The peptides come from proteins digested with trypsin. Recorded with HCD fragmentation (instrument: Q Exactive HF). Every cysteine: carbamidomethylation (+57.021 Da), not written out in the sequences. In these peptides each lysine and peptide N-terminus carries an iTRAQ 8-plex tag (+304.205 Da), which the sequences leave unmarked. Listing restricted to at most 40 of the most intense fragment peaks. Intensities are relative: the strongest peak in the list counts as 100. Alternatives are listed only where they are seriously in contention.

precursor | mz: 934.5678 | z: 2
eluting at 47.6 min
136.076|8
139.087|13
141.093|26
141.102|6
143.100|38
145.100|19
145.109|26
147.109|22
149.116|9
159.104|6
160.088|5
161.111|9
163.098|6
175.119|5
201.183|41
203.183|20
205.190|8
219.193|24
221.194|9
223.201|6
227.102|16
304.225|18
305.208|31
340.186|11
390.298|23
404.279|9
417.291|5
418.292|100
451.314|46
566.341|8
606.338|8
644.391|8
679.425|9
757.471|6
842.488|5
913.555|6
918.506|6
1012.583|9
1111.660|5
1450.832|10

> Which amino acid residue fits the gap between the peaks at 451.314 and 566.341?
With a residue mass of 115.027, aspartate (D) matches the gap of 115.027.

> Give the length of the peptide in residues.
11 residues in total.

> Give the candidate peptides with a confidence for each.
LPEIVGLYLDK - near certain, 99%

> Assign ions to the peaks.
ion	m/z
y1	451.314
y2	566.341
y3	679.425
y4	842.488
y6	1012.583
y7	1111.660
y10	1450.832
b1	418.292
b3	644.391
b4	757.471
b6	913.555
a1	390.298
PEI internal	340.186
imm Y	136.076
whole tag	305.208

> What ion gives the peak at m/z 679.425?
m/z 679.425 is due to y3, that is, the last 3 residues (LDK), charge 1+.

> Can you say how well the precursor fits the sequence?
From the calculated m/z, 934.5713, an error of -3.7 ppm follows.